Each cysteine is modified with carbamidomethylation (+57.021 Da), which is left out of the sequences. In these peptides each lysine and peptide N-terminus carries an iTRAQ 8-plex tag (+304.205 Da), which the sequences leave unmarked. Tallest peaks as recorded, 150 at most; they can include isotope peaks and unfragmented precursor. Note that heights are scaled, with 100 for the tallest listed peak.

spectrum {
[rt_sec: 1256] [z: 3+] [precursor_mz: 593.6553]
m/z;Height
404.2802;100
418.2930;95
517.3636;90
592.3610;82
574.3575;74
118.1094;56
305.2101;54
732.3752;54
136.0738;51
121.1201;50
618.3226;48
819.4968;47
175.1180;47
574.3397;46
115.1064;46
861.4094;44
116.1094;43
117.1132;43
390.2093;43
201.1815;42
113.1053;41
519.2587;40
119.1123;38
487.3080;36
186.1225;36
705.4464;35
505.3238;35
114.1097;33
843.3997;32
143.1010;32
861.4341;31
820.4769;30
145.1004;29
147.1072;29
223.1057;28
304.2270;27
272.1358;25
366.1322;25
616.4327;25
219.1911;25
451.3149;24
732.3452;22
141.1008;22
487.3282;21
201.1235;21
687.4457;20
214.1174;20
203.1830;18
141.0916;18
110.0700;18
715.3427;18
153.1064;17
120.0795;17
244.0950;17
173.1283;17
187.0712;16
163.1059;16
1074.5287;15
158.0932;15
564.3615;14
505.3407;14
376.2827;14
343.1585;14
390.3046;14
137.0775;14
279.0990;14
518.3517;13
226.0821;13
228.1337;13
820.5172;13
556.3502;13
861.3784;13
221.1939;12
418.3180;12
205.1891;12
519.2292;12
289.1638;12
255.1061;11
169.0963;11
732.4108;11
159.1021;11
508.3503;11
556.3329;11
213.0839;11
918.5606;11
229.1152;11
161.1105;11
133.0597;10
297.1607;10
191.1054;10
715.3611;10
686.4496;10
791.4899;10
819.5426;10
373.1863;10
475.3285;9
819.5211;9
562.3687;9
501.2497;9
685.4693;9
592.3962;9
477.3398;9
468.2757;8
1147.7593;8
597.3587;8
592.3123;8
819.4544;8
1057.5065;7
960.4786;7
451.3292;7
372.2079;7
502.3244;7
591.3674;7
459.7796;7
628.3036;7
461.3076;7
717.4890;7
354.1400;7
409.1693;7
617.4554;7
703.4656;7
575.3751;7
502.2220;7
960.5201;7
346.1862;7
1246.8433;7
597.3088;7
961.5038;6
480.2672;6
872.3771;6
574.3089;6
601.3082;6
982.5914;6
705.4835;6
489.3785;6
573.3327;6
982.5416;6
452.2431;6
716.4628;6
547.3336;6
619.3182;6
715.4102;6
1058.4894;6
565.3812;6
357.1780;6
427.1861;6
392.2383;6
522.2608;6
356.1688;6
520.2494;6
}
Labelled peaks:
y1	175.1180
y2	289.1638
y3	390.2093
y4	519.2587
y5	618.3226
y6	732.3752
y7	861.4094
y8	960.4786
y9	1074.5287
b1	418.2930
b2	505.3238
b4	705.4464
b5	819.4968
b6	918.5606
y1-NH3	158.0932
y2-NH3	272.1358
y3-H2O	372.2079
y3-NH3	373.1863
y4-H2O	501.2497
y4-NH3	502.2220
y5-NH3	601.3082
y6-NH3	715.3427
y7-H2O	843.3997
y9-NH3	1057.5065
b2-H2O	487.3282
b3-H2O	574.3575
b4-H2O	687.4457
a1	390.3046
a2	477.3398
a3	564.3615
reporter	113.1053
reporter	114.1097
reporter	115.1064
reporter	116.1094
reporter	117.1132
reporter	118.1094
reporter	119.1123
reporter	121.1201
Candidate: LSSINVENVETNR
How sure: 99%
Modified residues: only the fixed ones; Molecular formula: C67[13C]7H127N22[15N]O27; Calculated monoisotopic mass: 1777.9477 Da; Precursor error: -2.0 ppm; Bonds covered: 11 of 12; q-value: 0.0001; Source protein: Fructose-bisphosphate aldolase (Ahy_A07g032979, T2B9M0); Observed mass: 1777.944 Da; Order taken from the database: S3-I4

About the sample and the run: The origin of the sample is Arachis hypogaea. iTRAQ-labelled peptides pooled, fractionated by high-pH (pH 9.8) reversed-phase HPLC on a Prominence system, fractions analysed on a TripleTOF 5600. Sample conditions: run type: fraction series; material: shell; extract: high-pH reversed-phase peptide fraction; itraq channels: mixed treatment conditions. enzyme=trypsin. These spectra were measured on TripleTOF 5600.